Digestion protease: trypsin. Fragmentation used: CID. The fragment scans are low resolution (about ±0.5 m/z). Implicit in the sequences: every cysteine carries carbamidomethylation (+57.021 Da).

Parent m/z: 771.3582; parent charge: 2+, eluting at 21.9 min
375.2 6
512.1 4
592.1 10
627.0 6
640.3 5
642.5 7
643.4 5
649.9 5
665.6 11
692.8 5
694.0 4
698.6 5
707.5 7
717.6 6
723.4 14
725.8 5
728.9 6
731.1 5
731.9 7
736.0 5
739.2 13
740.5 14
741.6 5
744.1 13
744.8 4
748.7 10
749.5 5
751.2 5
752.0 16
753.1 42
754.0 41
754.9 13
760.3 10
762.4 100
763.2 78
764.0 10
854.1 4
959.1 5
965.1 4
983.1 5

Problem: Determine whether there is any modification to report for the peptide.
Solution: No modification to report.

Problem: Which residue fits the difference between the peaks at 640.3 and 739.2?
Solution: That is a gap of 98.9, so it matches valine (V) (residue mass 99.1).

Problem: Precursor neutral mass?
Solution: Applying (m/z − 1.00728) × 2 yields 1540.702 Da.

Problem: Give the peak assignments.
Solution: 375.2: y3 | 512.1: y4 | 640.3: y5 | 707.5: y12²⁺ | 739.2: y6 | 762.4: precursor-H2O²⁺

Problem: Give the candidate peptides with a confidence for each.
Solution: QEATEEDVQHVEK
P(correct): 95%
Competing matches: none found

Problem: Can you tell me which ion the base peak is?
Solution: m/z 762.4: precursor-H2O²⁺, the whole peptide after loss of water.